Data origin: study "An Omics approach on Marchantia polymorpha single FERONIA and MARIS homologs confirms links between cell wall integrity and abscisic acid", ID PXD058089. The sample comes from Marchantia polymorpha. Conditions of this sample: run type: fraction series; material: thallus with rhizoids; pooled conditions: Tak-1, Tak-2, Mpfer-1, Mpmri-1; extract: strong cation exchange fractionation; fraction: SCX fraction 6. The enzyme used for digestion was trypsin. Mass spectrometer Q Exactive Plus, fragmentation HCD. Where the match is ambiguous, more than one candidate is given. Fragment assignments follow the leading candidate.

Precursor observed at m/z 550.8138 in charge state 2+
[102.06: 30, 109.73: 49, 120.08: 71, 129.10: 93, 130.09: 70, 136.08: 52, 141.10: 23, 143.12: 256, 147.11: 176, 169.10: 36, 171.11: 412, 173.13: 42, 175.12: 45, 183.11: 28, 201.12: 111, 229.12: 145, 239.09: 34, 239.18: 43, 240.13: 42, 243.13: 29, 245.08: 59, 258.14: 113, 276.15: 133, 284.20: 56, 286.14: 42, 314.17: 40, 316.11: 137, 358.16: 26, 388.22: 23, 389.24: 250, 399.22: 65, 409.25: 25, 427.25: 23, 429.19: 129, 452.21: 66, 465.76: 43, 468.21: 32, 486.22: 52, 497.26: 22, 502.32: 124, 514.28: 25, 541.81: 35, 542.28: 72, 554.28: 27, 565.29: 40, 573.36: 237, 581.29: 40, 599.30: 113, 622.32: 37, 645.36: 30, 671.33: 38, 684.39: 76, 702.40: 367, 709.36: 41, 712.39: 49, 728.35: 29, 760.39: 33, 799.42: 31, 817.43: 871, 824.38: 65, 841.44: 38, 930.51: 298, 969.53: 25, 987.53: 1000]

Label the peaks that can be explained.
* 147.11 = y1
* 276.15 = y2
* 389.24 = y3
* 502.32 = y4
* 573.36 = y5
* 702.40 = y6
* 817.43 = y7
* 930.51 = y8
* 465.76 = y8^2
* 987.53 = y9
* 171.11 = b2
* 284.20 = b3
* 399.22 = b4
* 599.30 = b6
* 712.39 = b7
* 129.10 = y1-18
* 130.09 = y1-17
* 258.14 = y2-18
* 684.39 = y6-18
* 799.42 = y7-18
* 969.53 = y9-18
* 581.29 = b6-18
* 143.12 = a2
* 541.81 = precursor-18^2
* 201.12 = internal LD-28
* 229.12 = internal LD
* 243.13 = internal LE
* 245.08 = internal DE
* 286.14 = internal GLD
* 314.17 = internal EAL
* 316.11 = internal DEA
* 358.16 = internal LDE
* 427.25 = internal EALL
* 429.19 = internal LDEA
* 102.06 = imm(E)

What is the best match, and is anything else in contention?
LGLDEALLEK
P(correct): 0.99